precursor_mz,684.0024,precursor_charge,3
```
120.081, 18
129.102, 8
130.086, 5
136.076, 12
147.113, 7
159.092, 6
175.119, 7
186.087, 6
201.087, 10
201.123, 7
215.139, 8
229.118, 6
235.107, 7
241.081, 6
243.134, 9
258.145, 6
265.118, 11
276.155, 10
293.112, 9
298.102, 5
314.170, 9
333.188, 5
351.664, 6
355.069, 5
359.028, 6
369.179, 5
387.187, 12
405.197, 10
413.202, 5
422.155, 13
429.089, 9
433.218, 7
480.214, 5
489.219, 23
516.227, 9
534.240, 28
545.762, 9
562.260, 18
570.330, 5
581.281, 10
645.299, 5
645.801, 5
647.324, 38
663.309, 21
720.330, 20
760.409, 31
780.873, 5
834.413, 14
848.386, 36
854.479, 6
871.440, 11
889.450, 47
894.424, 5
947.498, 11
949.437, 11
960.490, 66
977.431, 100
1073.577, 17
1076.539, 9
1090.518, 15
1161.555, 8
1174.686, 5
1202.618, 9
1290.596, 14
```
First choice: RFEETGQELAELLEEEK 0.99
PTMs: none
Formula: C88H140N22O34
Precursor error: -2.4 ppm
Matched intensity: 79%
Cleavages seen: 14 of 16
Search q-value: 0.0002
Protein: ADP-ribosylation factor-like protein 3 (ARL3, P36405)
Residues: 99-115
Protein's organism: Homo sapiens
Neutral mass: 2048.985 Da
Stretches of unproven order: R1-E3
Fragment assignments:
120.081 → imm(F)
129.102 → y1-H2O
130.086 → y1-NH3
147.113 → y1
186.087 → int GQ
201.087 → int AE
215.139 → int EL-CO
243.134 → int EL
258.145 → y2-H2O
276.155 → y2
314.170 → int ELA
351.664 → b6-H2O 2+
387.187 → y3-H2O
405.197 → y3
433.218 → b3
480.214 → b8-H2O 2+
489.219 → b8 2+
516.227 → y4-H2O
534.240 → y4
545.762 → b9 2+
562.260 → b4
581.281 → b10 2+
645.299 → b5-H2O
645.801 → b11 2+
647.324 → y5
663.309 → b5
720.330 → b6
760.409 → y6
848.386 → b7
871.440 → y7-H2O
889.450 → y7
949.437 → a8
960.490 → y8
977.431 → b8
1073.577 → y9
1090.518 → b9
1161.555 → b10
1202.618 → y10
1290.596 → b11

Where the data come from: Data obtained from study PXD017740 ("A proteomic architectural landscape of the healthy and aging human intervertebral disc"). The sample was prepared from Homo sapiens. Protease used: trypsin. Measured on Orbitrap Fusion Lumos (HCD).